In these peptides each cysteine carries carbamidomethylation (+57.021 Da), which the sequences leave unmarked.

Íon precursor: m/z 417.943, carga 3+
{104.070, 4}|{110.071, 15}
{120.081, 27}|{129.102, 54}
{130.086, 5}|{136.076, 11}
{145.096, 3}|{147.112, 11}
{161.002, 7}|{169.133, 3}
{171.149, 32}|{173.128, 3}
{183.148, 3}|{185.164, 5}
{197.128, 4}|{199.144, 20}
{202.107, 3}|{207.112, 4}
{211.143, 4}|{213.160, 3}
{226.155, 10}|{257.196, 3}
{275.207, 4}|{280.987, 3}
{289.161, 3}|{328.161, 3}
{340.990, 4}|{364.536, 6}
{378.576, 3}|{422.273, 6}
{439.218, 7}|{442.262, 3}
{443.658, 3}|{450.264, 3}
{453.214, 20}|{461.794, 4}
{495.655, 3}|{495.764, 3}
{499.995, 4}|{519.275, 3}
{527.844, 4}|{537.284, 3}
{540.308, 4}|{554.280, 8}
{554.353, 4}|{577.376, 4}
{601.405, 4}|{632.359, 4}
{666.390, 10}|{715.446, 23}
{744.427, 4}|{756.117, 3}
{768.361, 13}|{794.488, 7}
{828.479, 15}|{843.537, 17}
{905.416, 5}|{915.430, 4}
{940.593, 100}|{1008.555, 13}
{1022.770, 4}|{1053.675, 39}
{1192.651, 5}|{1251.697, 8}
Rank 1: VVLPKNVNLKK
P(correct): 99%
Alternative assignments: none close
Modifications: none
Monoisotopic mass: 1250.8074 Da
From protein: SWI/SNF complex subunit SMARCC1 (SMARCC1, Q92922)
Observed mass: 1250.807 Da
Order not fixed by the main ion series: V7-L9
Peak annotations:
129.102 → y1-H2O
130.086 → y1-NH3
147.112 → y1
171.149 → a2
183.148 → internal LP-CO
185.164 → internal VL-CO
199.144 → b2
211.143 → internal LP
213.160 → internal VL
226.155 → internal PK
257.196 → y2-H2O
275.207 → y2
328.161 → internal NVN
422.273 → y7++
601.405 → y5
666.390 → internal PKNVNL
715.446 → y6
843.537 → y7
940.593 → y8
1053.675 → y9

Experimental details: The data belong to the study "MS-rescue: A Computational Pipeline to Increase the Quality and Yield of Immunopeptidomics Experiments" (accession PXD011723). The sample originates from Homo sapiens. Detergent lysis, W6/32 anti-HLA class I immunoprecipitation, acid elution, reversed-phase prefractionation pooled into two fractions (odd/even), nano-UPLC-MS/MS on Orbitrap Fusion Lumos, unspecific cleavage, label-free. The analysis was done without digesting the sample with a protease. What were the spectra measured on? Orbitrap Fusion Lumos.